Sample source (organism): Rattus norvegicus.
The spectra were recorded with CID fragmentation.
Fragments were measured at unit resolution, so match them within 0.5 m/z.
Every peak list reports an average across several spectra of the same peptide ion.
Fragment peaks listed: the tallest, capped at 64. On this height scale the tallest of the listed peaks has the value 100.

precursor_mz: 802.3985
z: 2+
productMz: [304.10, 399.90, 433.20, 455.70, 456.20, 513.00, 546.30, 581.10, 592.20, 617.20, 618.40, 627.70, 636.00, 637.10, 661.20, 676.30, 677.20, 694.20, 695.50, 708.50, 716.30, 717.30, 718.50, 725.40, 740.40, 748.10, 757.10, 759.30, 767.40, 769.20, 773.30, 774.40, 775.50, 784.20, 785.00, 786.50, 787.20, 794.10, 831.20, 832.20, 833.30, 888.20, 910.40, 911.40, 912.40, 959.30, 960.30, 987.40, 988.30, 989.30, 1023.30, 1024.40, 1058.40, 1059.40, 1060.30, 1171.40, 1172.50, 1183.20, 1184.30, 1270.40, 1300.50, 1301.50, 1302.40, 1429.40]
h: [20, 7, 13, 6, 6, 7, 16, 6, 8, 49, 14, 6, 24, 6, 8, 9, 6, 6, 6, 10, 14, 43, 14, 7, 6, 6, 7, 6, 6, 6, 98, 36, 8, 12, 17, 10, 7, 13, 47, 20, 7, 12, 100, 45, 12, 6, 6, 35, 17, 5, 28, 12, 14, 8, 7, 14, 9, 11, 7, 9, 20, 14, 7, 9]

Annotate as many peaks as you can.
* 304.10 = y2 +ER
* 433.20 = y3 +E
* 546.30 = y4 +I
* 617.20 = y5 +A
* 716.30 = y6 +V
* 773.30 = y7 +G
* 910.40 = y8 +H
* 455.70 = y8²⁺
* 592.20 = y10²⁺ +C[Carbamidomethyl]I
* 1270.40 = y11 +S
* 636.00 = y11²⁺
* 717.30 = y12²⁺ +Y
* 581.10 = b5
* 694.20 = b6 +I
* 831.20 = b7 +H
* 888.20 = b8 +G
* 987.40 = b9 +V
* 1058.40 = b10 +A
* 1171.40 = b11 +I
* 1300.50 = b12 +E
* 676.30 = b6-H2O
* 959.30 = a9
* 794.10 = prec-NH3²⁺
* 774.40 = y7 M+1
* 832.20 = b7 M+1
* 911.40 = y8 M+1
* 988.30 = b9 M+1
* 1059.40 = b10 M+1
* 1172.50 = b11 M+1
* 1301.50 = b12 M+1

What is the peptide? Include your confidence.
GIYSC[Carbamidomethyl]IHGVAIEER
Certainty: almost certain
Also possible: none in contention

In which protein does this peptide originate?
Glutamate receptor ionotropic, NMDA 2B (Grin2b, Q00960), residues 867 to 880.

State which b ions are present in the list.
b5, b6, b7, b8, b9, b10, b11 and b12.

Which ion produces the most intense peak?
m/z 910.40 corresponds to y8, i.e. the last 8 residues (HGVAIEER), charge 1+.

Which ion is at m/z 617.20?
Ion y5 is the peak at m/z 617.20: the last 5 residues (AIEER), charge 1+.